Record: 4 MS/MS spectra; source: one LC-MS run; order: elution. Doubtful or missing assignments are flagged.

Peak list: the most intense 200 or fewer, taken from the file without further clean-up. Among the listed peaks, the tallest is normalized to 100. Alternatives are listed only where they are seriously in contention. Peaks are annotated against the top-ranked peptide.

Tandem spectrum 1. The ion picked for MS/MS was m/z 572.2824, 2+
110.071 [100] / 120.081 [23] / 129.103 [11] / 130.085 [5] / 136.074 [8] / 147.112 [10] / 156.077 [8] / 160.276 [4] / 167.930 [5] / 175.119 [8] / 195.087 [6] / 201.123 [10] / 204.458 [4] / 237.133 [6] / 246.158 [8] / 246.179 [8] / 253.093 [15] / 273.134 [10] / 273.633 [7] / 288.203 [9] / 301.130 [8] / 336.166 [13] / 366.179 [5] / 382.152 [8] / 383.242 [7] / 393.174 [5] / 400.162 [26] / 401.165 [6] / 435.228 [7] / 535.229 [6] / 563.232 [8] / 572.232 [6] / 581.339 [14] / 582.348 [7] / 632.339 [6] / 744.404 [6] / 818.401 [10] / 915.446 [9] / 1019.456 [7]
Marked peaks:
147.112 y1 +K
246.179 y2 +V
383.242 y3 +H
581.339 y5 +PT
744.404 y6 +Y
400.162 b3 +FDH
563.232 b4 +Y
129.103 y1-H2O
130.085 y1-NH3
382.152 b3-H2O
535.229 a4
237.133 internal HV
253.093 internal DH
273.134 internal HY-CO
301.130 internal HY
336.166 internal PTH
110.071 imm(H)
120.081 imm(F)
136.074 imm(Y)
401.165 b3 isotope
582.348 y5 isotope
Best candidate: FDHYPTHVK, 0.99
Modifications: none | Theoretical neutral mass: 1142.5509 Da | Cleavage: one end was not made by the enzyme

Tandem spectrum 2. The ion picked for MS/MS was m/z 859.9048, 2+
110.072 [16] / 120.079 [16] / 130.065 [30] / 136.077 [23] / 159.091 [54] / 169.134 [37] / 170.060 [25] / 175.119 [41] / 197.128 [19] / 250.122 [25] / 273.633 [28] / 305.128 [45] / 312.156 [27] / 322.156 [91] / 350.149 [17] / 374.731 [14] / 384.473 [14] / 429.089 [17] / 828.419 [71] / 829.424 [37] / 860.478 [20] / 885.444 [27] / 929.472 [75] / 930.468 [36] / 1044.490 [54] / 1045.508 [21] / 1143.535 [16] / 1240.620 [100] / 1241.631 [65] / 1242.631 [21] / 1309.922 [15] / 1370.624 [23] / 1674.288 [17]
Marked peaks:
175.119 y1 +R
828.419 y7
929.472 y8 +T
1044.490 y9 +D
1240.620 y11 +PV
350.149 b2 +WY
322.156 a2
169.134 internal PV-CO
197.128 internal PV
312.156 internal PVD
136.077 imm(Y)
159.091 imm(W)
829.424 y7 isotope
930.468 y8 isotope
1241.631 y11 isotope
1242.631 y11 2nd isotope
Best candidate: WYEPVDTPNEIAER, 0.90
Modifications: none | Theoretical neutral mass: 1717.7948 Da | Cleavage: one end was not made by the enzyme

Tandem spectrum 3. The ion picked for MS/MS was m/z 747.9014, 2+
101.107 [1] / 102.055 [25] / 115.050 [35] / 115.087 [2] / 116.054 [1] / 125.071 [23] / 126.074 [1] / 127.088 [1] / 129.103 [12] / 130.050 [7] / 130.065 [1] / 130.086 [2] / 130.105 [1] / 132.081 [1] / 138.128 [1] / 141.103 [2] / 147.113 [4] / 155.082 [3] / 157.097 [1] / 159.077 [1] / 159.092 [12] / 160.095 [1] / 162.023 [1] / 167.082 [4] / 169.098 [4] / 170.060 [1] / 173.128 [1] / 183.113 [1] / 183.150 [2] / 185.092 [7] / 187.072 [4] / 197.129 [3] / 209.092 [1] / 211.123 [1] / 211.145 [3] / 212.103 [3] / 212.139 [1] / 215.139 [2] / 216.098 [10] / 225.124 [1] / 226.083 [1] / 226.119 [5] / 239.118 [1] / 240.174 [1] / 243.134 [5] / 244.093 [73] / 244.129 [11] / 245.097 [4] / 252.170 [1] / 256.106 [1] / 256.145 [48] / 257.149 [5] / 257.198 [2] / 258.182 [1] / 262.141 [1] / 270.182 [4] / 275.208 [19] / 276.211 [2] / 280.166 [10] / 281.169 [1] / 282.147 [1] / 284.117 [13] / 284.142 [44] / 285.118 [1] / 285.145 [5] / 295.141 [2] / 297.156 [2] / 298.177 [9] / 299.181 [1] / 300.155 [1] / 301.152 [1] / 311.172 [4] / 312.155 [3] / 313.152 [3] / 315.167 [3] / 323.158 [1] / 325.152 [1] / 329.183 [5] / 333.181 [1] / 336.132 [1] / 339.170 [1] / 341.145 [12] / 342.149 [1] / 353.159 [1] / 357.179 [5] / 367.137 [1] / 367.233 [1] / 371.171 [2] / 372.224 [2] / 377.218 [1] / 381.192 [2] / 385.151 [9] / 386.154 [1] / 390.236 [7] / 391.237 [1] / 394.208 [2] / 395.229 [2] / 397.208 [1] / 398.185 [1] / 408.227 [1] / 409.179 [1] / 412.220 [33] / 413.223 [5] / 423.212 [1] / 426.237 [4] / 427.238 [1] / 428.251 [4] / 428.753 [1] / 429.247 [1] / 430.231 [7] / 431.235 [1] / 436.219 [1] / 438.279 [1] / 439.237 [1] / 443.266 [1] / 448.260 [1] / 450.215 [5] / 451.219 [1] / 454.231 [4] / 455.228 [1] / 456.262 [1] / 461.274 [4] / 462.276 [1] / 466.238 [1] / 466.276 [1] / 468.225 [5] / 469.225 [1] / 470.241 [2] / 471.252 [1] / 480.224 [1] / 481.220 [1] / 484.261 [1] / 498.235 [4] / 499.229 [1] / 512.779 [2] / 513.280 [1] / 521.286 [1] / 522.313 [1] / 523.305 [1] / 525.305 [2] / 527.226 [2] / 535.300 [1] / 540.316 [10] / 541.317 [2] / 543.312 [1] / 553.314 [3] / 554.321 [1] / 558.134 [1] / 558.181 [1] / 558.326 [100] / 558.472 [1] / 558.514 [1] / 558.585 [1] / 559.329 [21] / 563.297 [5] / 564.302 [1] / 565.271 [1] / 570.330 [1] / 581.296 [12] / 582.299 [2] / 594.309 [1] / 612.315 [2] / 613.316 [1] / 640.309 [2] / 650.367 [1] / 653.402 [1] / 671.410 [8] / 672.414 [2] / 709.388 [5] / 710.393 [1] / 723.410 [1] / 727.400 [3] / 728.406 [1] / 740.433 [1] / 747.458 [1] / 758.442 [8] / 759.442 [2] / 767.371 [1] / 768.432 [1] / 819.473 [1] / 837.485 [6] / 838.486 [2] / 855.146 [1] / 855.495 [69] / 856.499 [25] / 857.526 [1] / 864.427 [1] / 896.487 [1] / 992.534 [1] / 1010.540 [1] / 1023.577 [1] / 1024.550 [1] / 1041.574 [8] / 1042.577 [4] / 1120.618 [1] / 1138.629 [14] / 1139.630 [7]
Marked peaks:
147.113 y1 +K
275.208 y2 +K
390.236 y3 +D
461.274 y4 +A
558.326 y5 +P
671.410 y6 +I
758.442 y7 +S
855.495 y8 +P
428.251 y8++
1041.574 y9 +W
521.286 y9++
1138.629 y10 +P
187.072 b2 +EG
244.093 b3 +G
357.179 b4 +L
454.231 b5 +P
640.309 b6 +W
129.103 y1-H2O
130.086 y1-NH3
257.198 y2-H2O
258.182 y2-NH3
372.224 y3-H2O
443.266 y4-H2O
540.316 y5-H2O
653.402 y6-H2O
740.433 y7-H2O
837.485 y8-H2O
1024.550 y9-NH3
512.779 y9-NH3++
1120.618 y10-H2O
226.083 b3-H2O
339.170 b4-H2O
436.219 b5-H2O
102.055 a1
159.077 a2
216.098 a3
329.183 a4
426.237 a5
612.315 a6
115.050 internal GG
141.103 internal PA-CO
157.097 internal PS-CO
167.082 internal PS-H2O
169.098 internal PA
183.150 internal LP-CO
185.092 internal PS
211.145 internal LP
244.129 internal DK
256.145 internal PW-CO
280.166 internal PSI-H2O
284.142 internal PW
298.177 internal PSI
315.167 internal ADK
353.159 internal WPS-H2O
371.171 internal WPS
381.192 internal PWP
395.229 internal PSIP
397.208 internal IPAD
412.220 internal PADK
468.225 internal PWPS
581.296 internal PSIPAD
101.107 imm(K)
159.092 imm(W)
116.054 internal GG isotope
160.095 imm(W) isotope
245.097 b3 isotope
257.149 internal PW-CO isotope
276.211 y2 isotope
281.169 internal PSI-H2O isotope
285.145 internal PW isotope
299.181 internal PSI isotope
391.237 y3 isotope
413.223 internal PADK isotope
427.238 a5 isotope
428.753 y8++ isotope
462.276 y4 isotope
469.225 internal PWPS isotope
513.280 y9-NH3++ isotope
541.317 y5-H2O isotope
582.299 internal PSIPAD isotope
613.316 a6 isotope
672.414 y6 isotope
759.442 y7 isotope
838.486 y8-H2O isotope
856.499 y8 isotope
1042.577 y9 isotope
1139.630 y10 isotope
Best candidate: EGGLPWPSIPADKK, 0.75

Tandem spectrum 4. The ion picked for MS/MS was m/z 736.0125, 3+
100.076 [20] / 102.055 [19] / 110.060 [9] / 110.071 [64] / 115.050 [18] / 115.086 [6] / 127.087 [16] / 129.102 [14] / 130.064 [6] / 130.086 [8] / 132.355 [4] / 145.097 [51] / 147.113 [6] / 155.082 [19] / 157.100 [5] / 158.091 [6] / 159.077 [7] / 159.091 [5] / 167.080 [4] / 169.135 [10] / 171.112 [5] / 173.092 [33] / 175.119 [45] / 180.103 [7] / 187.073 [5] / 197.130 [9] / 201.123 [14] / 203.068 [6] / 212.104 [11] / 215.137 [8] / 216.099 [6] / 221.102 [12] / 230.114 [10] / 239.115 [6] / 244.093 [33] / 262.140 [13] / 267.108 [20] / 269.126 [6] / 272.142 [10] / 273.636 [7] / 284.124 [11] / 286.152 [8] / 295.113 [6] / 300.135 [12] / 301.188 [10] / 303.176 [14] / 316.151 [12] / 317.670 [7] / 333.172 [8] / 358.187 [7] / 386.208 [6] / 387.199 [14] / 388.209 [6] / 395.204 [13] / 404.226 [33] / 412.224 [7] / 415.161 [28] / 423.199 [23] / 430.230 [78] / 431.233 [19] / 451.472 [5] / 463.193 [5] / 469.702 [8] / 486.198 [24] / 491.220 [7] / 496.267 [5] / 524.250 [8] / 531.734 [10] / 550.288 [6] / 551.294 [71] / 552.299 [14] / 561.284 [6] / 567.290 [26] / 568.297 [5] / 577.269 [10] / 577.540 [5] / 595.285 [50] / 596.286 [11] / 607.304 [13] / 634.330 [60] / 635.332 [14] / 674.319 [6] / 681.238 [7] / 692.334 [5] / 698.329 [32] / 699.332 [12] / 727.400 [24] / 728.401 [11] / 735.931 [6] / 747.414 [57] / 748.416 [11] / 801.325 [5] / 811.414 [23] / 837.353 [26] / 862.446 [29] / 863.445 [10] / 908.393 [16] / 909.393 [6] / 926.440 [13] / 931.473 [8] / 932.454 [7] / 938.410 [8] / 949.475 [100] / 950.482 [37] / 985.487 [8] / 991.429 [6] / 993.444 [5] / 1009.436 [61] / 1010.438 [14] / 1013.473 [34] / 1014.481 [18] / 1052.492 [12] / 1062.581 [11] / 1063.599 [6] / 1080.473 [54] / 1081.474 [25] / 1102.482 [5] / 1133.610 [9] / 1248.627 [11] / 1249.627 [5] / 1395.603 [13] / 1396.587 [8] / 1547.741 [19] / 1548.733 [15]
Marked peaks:
175.119 y1 +R
303.176 y2 +Q
404.226 y3 +T
551.294 y4 +F
698.329 y5 +M[Oxidation]
811.414 y6 +L
926.440 y7 +D
1013.473 y8 +S
173.092 b2 +AT
230.114 b3 +G
595.285 b6 +VEH
692.334 b7 +P
1009.436 b9 +W[Oxidation]D
1080.473 b10 +A
158.091 y1-NH3
286.152 y2-NH3
387.199 y3-NH3
634.330 y5-CH4SO
747.414 y6-CH4SO
862.446 y7-CH4SO
949.475 y8-CH4SO
1248.627 y11-CH4SO
1547.741 y13-CH4SO
155.082 b2-H2O
212.104 b3-H2O
577.269 b6-H2O
674.319 b7-H2O
991.429 b9-H2O
531.734 b10-H2O++
145.097 a2
567.290 a6
316.151 internal ISD
415.161 internal PW[Oxidation]D
423.199 internal GVEH
486.198 internal PW[Oxidation]DA
102.055 imm(E)
110.071 imm(H)
159.091 imm(W)
552.299 y4 isotope
568.297 a6 isotope
596.286 b6 isotope
635.332 y5-CH4SO isotope
699.332 y5 isotope
748.416 y6-CH4SO isotope
863.445 y7-CH4SO isotope
950.482 y8-CH4SO isotope
1010.438 b9 isotope
1014.481 y8 isotope
1081.474 b10 isotope
1249.627 y11-CH4SO isotope
1548.733 y13-CH4SO isotope
Best candidate: ATGVEHPW[Oxidation]DAISDLM[Oxidation]FTQR, 0.70

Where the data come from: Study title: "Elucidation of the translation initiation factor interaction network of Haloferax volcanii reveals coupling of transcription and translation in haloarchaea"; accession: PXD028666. Material from Haloferax volcanii was analysed. The study maps the protein-protein interaction network of archaeal translation initiation factors and RNA polymerase subunits in Haloferax volcanii. N-terminally His6-tagged baits were overproduced in deletion or wild-type strains, affinity isolated under high salt, and co-isolated proteins identified by LC-MS/MS, with DHFR-overproducing and empty-vector strains as negative controls, in three biological replicates. Nickel-chelating Sepharose affinity eluates dialyzed, trypsin digested, C18 desalted; nanoLC on 50 cm C18 column, Orbitrap Velos Pro, data-dependent CID or HCD MS/MS; Proteome Discoverer SEQUEST search. The sample: material: cytoplasmic extract, nickel affinity eluate; extract: His6-tag co-affinity isolation, tryptic digest. enzyme=trypsin. Peptides were fragmented with HCD and the spectra were recorded on LTQ Orbitrap Velos.